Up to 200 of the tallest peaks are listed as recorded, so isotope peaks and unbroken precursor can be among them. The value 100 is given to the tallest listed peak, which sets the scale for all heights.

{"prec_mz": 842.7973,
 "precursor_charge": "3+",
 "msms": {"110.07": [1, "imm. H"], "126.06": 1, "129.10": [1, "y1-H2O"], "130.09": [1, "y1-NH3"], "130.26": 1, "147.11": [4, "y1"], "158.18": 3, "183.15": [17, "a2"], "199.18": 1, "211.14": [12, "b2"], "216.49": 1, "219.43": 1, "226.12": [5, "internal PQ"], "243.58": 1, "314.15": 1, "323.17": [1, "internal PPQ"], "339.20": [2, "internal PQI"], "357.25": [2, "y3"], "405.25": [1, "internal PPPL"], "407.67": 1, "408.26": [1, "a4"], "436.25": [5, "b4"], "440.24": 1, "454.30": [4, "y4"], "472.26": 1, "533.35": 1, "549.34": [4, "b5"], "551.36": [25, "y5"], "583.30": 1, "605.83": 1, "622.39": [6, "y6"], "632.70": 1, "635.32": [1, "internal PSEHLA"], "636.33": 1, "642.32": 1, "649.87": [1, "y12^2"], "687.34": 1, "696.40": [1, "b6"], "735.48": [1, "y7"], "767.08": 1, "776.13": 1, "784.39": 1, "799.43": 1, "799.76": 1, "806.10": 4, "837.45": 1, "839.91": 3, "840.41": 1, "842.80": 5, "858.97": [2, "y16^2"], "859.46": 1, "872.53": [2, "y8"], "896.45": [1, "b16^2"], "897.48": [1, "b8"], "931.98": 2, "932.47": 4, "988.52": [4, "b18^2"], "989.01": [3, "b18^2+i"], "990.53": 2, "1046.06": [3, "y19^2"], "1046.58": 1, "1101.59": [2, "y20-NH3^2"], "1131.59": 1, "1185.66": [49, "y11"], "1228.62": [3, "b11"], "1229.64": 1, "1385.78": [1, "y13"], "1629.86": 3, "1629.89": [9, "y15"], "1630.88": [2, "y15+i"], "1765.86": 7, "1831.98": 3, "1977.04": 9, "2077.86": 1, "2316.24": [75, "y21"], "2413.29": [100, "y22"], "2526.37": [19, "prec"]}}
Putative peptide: LPPQIFNSPFSLPSEHLAPPPLK
Estimated probability: 99%
Molecular formula: C121H184N28O31; Precursor mass error: +0.7 ppm; Intensity explained: 84%; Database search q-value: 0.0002; Protein: Probable helicase with zinc finger domain (HELZ, P42694); Protein positions: 1653-1675; Species: Homo sapiens

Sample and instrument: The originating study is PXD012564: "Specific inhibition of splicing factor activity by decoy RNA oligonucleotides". organism=Homo sapiens. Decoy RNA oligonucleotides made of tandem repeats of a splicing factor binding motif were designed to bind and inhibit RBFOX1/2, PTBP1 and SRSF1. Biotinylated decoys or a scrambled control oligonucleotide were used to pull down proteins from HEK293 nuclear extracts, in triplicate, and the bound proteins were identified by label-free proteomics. Proteins were subjected to digestion with trypsin. MS used: Q Exactive. The peak lists were processed by MaxQuant, which moves fragments of known charge to their 1+ m/z.